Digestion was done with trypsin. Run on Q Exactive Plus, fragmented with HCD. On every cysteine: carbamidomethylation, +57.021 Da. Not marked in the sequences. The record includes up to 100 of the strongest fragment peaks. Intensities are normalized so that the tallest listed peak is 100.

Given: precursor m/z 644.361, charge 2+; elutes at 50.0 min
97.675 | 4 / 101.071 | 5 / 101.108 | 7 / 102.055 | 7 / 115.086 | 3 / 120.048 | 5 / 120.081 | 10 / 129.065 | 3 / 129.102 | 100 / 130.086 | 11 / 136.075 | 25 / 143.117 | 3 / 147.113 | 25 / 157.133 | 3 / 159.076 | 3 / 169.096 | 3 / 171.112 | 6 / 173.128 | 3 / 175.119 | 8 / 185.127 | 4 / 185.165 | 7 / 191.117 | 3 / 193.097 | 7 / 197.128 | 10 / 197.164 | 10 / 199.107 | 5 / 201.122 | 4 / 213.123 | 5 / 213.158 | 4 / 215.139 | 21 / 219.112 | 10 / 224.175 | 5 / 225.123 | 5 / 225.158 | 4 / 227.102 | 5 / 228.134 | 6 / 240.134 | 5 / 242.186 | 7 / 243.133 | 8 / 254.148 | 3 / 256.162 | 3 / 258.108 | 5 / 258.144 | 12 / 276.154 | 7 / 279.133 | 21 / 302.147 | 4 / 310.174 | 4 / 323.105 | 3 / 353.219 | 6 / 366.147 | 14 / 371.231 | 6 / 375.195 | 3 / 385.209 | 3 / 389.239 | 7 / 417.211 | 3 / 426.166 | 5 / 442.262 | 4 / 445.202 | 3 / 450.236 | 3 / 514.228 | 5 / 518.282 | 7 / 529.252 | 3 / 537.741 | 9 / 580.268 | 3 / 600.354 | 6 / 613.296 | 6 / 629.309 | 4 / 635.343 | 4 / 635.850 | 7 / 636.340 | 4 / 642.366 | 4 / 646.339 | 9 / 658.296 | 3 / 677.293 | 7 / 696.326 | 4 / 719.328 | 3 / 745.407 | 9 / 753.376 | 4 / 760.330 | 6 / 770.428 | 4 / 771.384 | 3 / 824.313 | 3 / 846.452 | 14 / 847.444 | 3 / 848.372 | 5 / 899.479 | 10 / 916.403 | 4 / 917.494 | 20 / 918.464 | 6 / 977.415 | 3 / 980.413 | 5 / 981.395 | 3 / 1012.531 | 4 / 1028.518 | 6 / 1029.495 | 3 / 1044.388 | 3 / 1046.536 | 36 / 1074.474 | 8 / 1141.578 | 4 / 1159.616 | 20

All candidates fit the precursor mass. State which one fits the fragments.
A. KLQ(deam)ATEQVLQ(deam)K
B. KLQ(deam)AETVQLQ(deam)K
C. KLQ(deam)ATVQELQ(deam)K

KLQ(deam)ATVQELQ(deam)K, option C. Per candidate, the matched b and y ions number 12 for A, 11 for B and 14 for C.

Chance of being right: 0.99
Fragment matches:
129.102  y1-H2O
1046.536  y9
147.113  y1
1159.616  y10
917.494  y8
846.452  y7
258.144  y2-H2O
130.086  y1-NH3
899.479  b8
646.339  y5
745.407  y6
101.108  a1
635.850  prec-NH3++
102.055  E immonium
518.282  y4
242.186  b2
389.239  y3
276.154  y2
1028.518  y9-H2O
371.231  b3
353.219  b3-H2O
224.175  b2-H2O
101.071  Q immonium
442.262  b4
629.309  y5-NH3
225.158  b2-NH3
1029.495  y9-NH3